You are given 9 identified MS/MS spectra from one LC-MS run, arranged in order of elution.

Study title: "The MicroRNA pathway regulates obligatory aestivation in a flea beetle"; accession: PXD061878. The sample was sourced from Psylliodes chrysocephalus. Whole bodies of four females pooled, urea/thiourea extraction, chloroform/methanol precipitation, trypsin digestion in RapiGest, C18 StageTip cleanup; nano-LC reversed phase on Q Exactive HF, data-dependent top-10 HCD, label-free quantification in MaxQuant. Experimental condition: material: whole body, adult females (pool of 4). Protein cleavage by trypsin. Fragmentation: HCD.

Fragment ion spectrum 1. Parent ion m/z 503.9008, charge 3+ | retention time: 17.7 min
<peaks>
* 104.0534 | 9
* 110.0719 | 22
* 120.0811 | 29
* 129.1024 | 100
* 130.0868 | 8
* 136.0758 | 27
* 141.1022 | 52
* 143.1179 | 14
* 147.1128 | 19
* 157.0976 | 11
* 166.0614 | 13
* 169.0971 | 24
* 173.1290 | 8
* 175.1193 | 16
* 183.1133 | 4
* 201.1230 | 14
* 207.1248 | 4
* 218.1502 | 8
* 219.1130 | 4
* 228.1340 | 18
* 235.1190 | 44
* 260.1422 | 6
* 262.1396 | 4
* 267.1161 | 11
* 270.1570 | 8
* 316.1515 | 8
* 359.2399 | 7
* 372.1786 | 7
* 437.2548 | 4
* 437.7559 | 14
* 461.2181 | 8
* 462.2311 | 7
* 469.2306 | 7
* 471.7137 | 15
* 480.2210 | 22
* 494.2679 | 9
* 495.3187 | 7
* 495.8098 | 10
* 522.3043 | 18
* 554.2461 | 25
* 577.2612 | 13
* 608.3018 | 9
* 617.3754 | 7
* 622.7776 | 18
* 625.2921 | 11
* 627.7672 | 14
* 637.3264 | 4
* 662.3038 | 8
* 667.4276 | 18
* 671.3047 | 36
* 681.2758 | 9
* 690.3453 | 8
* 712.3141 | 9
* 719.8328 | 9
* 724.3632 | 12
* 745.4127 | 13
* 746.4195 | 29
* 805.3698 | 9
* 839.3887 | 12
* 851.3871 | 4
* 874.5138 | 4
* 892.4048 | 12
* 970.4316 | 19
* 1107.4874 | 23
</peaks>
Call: APPHHMDSDYALR (prob. 99%)
Mods: none
Bonds covered: 11 of 12
Interpreted peaks: 175.1193: y1, 359.2399: y3, 522.3043: y4, 637.3264: y5, 724.3632: y6, 839.3887: y7, 970.4316: y8, 1107.4874: y9, 554.2461: y9++, 622.7776: y10++, 719.8328: y12++, 480.2210: y12+++, 169.0971: b2, 671.3047: b6, 662.3038: y11-H2O++, 141.1022: a2, 372.1786: internal-PHH, 469.2306: internal-PPHH, 104.0534: immonium M, 110.0719: immonium H, 136.0758: immonium Y

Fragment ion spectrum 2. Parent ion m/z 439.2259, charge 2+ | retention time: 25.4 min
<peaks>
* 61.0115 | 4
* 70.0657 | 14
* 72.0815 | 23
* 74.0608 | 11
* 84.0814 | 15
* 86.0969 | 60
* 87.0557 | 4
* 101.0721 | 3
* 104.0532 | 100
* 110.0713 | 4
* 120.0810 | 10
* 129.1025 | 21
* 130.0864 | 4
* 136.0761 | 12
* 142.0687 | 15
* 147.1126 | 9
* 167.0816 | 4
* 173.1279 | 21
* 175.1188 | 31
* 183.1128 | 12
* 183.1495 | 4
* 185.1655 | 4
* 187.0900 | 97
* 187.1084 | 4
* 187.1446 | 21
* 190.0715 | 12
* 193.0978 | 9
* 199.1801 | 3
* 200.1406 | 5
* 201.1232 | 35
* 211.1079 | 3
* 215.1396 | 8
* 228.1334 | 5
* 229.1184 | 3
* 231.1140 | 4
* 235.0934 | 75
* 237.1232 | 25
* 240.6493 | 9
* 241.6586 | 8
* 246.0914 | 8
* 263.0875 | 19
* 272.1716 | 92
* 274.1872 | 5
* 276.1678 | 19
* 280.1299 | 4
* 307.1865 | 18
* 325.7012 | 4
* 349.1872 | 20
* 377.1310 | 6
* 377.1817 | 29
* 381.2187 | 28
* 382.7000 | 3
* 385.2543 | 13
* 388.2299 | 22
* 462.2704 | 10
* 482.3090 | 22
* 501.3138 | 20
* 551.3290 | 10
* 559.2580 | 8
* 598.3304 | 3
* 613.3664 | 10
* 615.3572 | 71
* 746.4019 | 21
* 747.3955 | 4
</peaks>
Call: MMNINVR (prob. 90%)
Mods: none
Bonds covered: 6 of 6
Interpreted peaks: 175.1188: y1, 274.1872: y2, 388.2299: y3, 501.3138: y4, 615.3572: y5, 746.4019: y6, 263.0875: b2, 377.1310: b3, 598.3304: y5-NH3, 235.0934: a2, 72.0815: immonium V, 86.0969: immonium L/I, 87.0557: immonium N, 104.0532: immonium M

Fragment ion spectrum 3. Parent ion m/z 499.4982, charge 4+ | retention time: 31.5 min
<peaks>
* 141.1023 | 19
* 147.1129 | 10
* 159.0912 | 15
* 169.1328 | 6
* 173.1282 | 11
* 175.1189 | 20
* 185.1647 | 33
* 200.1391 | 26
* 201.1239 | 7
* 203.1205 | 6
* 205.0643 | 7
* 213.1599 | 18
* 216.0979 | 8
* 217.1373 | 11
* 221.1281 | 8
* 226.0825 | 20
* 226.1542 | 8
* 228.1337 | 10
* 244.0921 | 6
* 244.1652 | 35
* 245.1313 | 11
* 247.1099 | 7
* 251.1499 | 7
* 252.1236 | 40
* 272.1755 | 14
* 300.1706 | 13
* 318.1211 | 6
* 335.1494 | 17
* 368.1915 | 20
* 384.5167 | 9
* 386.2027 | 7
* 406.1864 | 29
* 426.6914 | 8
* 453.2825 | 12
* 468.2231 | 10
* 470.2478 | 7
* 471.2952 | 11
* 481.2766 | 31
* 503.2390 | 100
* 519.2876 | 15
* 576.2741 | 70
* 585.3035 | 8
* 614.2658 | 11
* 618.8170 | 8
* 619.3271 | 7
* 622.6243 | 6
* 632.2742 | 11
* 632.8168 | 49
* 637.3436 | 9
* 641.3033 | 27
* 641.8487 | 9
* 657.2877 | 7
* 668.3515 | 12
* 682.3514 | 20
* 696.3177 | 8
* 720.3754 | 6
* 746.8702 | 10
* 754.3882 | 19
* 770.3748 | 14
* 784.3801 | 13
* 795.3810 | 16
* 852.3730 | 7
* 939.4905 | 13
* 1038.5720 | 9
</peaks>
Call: LWNTMHRPDLVEPAC(cam)R (prob. 99%)
Mods: carbamidomethylation on C15
Bonds covered: 8 of 15
Interpreted peaks: 175.1189: y1, 335.1494: y2, 406.1864: y3, 503.2390: y4, 252.1236: y4++, 300.1706: b2, 576.2741: b9++, 384.5167: b9+++, 632.8168: b10++, 682.3514: b11++, 746.8702: b12++, 318.1211: y2-NH3, 614.2658: y5-H2O, 272.1755: a2, 185.1647: internal-LV-CO, 213.1599: internal-LV, 216.0979: internal-NT, 159.0912: immonium W

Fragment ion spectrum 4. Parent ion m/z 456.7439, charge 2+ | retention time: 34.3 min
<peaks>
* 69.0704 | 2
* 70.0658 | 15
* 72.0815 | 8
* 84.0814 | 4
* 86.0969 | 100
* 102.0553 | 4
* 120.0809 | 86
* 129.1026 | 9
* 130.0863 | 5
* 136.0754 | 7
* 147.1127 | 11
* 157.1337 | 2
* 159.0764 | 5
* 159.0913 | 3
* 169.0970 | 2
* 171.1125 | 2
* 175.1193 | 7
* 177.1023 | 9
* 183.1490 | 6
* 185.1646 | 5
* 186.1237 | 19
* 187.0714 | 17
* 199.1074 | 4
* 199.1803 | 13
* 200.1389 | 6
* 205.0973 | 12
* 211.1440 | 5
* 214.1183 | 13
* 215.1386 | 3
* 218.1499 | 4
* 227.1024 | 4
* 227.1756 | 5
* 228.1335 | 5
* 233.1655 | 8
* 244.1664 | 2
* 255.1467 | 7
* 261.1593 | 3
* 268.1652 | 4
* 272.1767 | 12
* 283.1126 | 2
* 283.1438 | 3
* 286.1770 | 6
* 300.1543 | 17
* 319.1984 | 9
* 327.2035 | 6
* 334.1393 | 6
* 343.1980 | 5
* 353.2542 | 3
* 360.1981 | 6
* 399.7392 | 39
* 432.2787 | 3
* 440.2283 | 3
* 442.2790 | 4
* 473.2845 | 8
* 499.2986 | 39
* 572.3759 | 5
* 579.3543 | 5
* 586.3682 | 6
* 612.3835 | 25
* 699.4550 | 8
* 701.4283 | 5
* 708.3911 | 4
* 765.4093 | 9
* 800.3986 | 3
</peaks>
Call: FGEFITAK (prob. 99%)
Mods: none
Bonds covered: 7 of 7
Interpreted peaks: 147.1127: y1, 218.1499: y2, 319.1984: y3, 432.2787: y4, 579.3543: y5, 708.3911: y6, 765.4093: y7, 205.0973: b2, 334.1393: b3, 129.1026: y1-H2O, 130.0863: y1-NH3, 200.1389: y2-H2O, 177.1023: a2, 268.1652: internal-ITA-H2O, 286.1770: internal-ITA, 84.0814: immonium K-NH3, 86.0969: immonium L/I, 102.0553: immonium E, 120.0809: immonium F

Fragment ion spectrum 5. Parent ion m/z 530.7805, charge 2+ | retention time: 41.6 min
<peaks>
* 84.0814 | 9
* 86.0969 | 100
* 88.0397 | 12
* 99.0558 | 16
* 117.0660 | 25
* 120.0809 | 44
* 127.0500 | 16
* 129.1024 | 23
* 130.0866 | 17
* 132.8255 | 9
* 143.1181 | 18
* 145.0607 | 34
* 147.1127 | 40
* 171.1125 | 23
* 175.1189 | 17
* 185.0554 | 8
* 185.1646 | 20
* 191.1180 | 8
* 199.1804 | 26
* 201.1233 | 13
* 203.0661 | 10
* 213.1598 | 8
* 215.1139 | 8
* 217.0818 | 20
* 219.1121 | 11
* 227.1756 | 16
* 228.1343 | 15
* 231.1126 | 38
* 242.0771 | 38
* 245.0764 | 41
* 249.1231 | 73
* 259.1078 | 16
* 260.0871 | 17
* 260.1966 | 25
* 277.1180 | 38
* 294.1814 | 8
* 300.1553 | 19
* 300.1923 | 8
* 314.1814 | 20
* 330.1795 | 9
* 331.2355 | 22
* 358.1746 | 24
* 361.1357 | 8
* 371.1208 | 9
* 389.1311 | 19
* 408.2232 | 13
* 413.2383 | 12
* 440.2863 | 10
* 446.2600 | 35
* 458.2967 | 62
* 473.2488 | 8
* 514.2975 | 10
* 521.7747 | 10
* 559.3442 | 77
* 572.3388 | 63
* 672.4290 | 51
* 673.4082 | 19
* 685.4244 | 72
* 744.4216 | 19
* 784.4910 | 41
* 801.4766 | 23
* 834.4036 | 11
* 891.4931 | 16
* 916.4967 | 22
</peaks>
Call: GSDEILDAIK (prob. 99%)
Mods: none
Bonds covered: 8 of 9
Interpreted peaks: 147.1127: y1, 260.1966: y2, 331.2355: y3, 446.2600: y4, 559.3442: y5, 672.4290: y6, 801.4766: y7, 916.4967: y8, 145.0607: b2, 260.0871: b3, 389.1311: b4, 129.1024: y1-H2O, 130.0866: y1-NH3, 127.0500: b2-H2O, 242.0771: b3-H2O, 371.1208: b4-H2O, 117.0660: a2, 361.1357: a4, 521.7747: parent-H2O++, 300.1553: internal-LDA, 413.2383: internal-ILDA, 84.0814: immonium K-NH3, 86.0969: immonium L/I, 88.0397: immonium D
Another precursor seems to contribute: EFVINPTIK/2 at m/z 530.81, with 277.1180: b2, 458.2967: y4, 572.3388: y5, 685.4244: y6, 784.4910: y7

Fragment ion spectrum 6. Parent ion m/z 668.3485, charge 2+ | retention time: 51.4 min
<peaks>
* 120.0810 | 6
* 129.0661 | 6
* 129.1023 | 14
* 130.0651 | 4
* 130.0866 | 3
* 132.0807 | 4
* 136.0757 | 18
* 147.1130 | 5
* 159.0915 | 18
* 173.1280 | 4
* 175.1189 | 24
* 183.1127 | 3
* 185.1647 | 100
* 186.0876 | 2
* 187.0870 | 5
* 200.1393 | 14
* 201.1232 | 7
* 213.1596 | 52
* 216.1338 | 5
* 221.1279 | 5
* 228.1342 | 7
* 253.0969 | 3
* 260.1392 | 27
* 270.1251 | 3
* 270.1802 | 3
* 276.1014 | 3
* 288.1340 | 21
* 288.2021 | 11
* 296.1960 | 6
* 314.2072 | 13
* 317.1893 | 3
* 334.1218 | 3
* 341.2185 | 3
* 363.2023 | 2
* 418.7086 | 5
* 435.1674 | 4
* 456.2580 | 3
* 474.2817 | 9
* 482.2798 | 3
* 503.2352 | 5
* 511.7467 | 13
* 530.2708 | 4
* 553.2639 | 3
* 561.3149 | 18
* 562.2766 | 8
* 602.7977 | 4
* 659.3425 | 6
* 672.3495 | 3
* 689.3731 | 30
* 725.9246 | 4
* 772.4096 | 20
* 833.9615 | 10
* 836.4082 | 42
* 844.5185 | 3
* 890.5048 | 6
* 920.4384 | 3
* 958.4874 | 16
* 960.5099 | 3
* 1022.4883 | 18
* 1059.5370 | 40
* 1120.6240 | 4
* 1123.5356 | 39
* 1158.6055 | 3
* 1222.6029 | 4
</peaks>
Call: IVTWM(ox)QSWIR (prob. 99%)
Mods: oxidation on M5
Bonds covered: 9 of 9
Interpreted peaks: 175.1189: y1, 288.2021: y2, 474.2817: y3, 561.3149: y4, 689.3731: y5, 836.4082: y6, 418.7086: y6++, 1022.4883: y7, 511.7467: y7++, 1123.5356: y8, 562.2766: y8++, 1222.6029: y9, 213.1596: b2, 314.2072: b3, 672.3495: y5-NH3, 772.4096: y6-CH4SO, 958.4874: y7-CH4SO, 503.2352: y7-NH3++, 1059.5370: y8-CH4SO, 530.2708: y8-CH4SO++, 553.2639: y8-H2O++, 1158.6055: y9-CH4SO, 602.7977: y9-H2O++, 296.1960: b3-H2O, 482.2798: b4-H2O, 185.1647: a2, 659.3425: parent-H2O++, 173.1280: internal-VT-CO, 183.1127: internal-VT-H2O, 201.1232: internal-VT, 260.1392: internal-TW-CO, 270.1251: internal-TW-H2O, 276.1014: internal-M(ox)Q, 288.1340: internal-TW, 334.1218: internal-WM(ox), 435.1674: internal-TWM(ox), 159.0915: immonium W

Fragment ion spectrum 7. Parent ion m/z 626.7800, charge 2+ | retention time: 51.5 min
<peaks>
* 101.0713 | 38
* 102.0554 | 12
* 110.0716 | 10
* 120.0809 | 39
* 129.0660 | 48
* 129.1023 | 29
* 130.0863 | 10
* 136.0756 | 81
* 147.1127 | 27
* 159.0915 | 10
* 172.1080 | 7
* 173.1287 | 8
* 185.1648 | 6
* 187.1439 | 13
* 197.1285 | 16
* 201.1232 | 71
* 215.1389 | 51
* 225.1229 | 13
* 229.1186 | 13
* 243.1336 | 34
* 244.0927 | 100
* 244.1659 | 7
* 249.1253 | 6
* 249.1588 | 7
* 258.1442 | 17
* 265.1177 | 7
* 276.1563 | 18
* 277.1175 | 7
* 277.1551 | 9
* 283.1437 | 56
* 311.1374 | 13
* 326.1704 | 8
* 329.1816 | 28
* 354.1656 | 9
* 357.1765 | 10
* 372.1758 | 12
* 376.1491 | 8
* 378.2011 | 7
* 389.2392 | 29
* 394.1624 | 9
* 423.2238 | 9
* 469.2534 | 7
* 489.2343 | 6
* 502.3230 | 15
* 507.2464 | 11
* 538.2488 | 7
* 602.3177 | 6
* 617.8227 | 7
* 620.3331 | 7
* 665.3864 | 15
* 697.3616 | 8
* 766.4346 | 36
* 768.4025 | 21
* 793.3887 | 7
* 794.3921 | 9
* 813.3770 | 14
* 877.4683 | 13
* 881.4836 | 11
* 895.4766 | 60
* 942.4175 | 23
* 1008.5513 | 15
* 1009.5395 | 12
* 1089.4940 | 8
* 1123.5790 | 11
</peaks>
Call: YFEFQDFEK (prob. 99%)
Mods: none
Bonds covered: 7 of 8
Interpreted peaks: 147.1127: y1, 276.1563: y2, 423.2238: y3, 538.2488: y4, 813.3770: y6, 942.4175: y7, 1089.4940: y8, 311.1374: b2, 129.1023: y1-H2O, 130.0863: y1-NH3, 258.1442: y2-H2O, 283.1437: a2, 101.0713: immonium Q, 102.0554: immonium E, 120.0809: immonium F, 136.0756: immonium Y

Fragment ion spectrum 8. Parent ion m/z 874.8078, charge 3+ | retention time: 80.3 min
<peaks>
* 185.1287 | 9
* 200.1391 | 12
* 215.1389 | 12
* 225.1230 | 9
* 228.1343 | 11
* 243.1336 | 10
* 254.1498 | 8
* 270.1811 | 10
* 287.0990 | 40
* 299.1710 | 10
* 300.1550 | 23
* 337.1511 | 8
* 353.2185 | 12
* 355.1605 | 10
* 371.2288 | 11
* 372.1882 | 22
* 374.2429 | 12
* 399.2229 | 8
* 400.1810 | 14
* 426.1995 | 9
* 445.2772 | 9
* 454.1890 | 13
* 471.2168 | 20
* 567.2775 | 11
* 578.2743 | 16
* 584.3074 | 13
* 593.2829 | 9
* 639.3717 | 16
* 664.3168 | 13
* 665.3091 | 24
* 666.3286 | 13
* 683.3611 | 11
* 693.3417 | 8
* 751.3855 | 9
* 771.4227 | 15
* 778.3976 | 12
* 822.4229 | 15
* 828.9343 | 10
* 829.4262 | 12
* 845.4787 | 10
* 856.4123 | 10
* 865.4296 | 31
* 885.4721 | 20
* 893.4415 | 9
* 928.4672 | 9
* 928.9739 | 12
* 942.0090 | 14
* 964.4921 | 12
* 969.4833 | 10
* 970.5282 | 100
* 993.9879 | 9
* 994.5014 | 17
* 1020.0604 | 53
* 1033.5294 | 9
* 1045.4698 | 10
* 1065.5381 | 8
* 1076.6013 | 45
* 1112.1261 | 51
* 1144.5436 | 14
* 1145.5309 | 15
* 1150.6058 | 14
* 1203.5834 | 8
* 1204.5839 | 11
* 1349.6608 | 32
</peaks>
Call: GDNIALVGLIDEEIDNRLNLANIK (prob. 90%)
Mods: none
Bonds covered: 11 of 23
Interpreted peaks: 374.2429: y3, 445.2772: y4, 771.4227: y13++, 828.9343: y14++, 885.4721: y15++, 942.0090: y16++, 970.5282: y17++, 1020.0604: y18++, 1076.6013: y19++, 1112.1261: y20++, 287.0990: b3, 400.1810: b4, 471.2168: b5, 584.3074: b6, 683.3611: b7, 454.1890: b5-NH3, 567.2775: b6-NH3, 372.1882: a4, 185.1287: internal-IA, 200.1391: internal-NI-CO, 215.1389: internal-EI-CO, 225.1230: internal-EI-H2O, 228.1343: internal-NI, 243.1336: internal-EI, 270.1811: internal-LVG, 299.1710: internal-NIA, 399.2229: internal-GLID

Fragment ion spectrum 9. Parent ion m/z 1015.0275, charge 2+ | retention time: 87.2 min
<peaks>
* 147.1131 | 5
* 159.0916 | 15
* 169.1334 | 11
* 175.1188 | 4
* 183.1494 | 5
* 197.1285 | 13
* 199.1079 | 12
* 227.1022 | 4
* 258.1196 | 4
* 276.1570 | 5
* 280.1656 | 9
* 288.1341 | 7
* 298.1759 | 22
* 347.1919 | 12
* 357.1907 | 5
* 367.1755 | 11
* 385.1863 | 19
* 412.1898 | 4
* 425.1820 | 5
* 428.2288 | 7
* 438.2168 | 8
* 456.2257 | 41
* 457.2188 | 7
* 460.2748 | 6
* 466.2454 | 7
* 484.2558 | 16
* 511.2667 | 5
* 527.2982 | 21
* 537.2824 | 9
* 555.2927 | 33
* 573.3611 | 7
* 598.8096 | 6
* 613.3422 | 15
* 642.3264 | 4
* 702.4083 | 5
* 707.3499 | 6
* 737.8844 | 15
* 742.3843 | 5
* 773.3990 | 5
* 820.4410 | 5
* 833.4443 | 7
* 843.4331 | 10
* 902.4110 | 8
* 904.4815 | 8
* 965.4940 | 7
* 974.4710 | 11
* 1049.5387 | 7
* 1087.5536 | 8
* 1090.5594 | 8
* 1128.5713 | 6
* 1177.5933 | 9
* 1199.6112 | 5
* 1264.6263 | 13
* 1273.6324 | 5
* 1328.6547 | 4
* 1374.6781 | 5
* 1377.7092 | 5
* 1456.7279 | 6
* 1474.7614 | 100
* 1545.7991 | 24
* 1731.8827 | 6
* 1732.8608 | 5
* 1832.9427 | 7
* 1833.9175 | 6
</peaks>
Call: VPTWAPLSSWAMELLAEK (prob. 99%)
Mods: none
Bonds covered: 17 of 17
Interpreted peaks: 147.1131: y1, 276.1570: y2, 347.1919: y3, 460.2748: y4, 573.3611: y5, 702.4083: y6, 833.4443: y7, 904.4815: y8, 1090.5594: y9, 1177.5933: y10, 1264.6263: y11, 1377.7092: y12, 1474.7614: y13, 737.8844: y13++, 1545.7991: y14, 773.3990: y14++, 1731.8827: y15, 965.4940: y17++, 197.1285: b2, 298.1759: b3, 484.2558: b4, 555.2927: b5, 280.1656: b3-H2O, 466.2454: b4-H2O, 537.2824: b5-H2O, 169.1334: a2, 527.2982: a5, 199.1079: internal-PT, 288.1341: internal-TW, 367.1755: internal-PTW-H2O, 385.1863: internal-PTW, 456.2257: internal-PTWA, 642.3264: internal-PLSSWA, 159.0916: immonium W